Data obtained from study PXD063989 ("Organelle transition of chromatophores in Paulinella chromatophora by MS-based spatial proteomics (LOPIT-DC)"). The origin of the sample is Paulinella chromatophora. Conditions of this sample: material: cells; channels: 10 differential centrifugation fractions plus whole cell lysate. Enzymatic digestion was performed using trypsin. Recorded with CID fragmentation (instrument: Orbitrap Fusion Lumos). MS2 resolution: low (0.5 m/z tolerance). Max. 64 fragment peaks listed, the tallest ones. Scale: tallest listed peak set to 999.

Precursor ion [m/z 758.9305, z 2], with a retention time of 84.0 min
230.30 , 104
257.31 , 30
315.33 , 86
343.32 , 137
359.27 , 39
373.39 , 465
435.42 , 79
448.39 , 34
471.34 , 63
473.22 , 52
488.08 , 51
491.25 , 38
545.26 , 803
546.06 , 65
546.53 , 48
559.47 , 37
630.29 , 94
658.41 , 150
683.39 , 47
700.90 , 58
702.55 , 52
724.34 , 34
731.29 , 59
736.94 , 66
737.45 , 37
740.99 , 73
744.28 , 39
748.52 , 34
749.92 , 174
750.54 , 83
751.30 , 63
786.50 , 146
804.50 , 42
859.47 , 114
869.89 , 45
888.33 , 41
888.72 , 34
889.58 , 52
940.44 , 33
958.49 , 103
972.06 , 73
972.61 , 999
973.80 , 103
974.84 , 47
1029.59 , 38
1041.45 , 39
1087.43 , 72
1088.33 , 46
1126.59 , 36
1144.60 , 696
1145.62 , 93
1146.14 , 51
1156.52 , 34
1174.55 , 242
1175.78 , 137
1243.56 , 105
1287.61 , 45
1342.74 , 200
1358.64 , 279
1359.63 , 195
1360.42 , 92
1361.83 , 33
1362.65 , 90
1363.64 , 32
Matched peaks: y3 +VVR = 373.39, y5 +AD = 559.47, y6 +A = 630.29, y7 +T = 731.29, y8 +Q = 859.47, y9 +L = 972.61, y10 +D = 1087.43, y11 +S = 1174.55, b1 +(+229.16)-L = 343.32, b3 +SD = 545.26, b4 +L = 658.41, b5 +Q = 786.50, b7 +TA = 958.49, b8 +A = 1029.59, b9 +D = 1144.60, b10 +V = 1243.56, b11 +V = 1342.74, y2-NH3 = 257.31, y4-NH3 = 471.34, y11-H2O = 1156.52, b7-H2O = 940.44, b9-H2O = 1126.59, a1 = 315.33, p-H2O++ = 749.92, y9 iso1 = 973.80, y10 iso1 = 1088.33, b9 iso1 = 1145.62
Peptide candidates:
1) (+229.16)-LSDLQTAADVVR, 99%
Molecular formula: C62[13C]4H114N17[15N]O22 | Calculated mass: 1515.8460 Da | Precursor mass error: +0.3 ppm | Intensity explained: 68% | Neutral mass: 1515.846 Da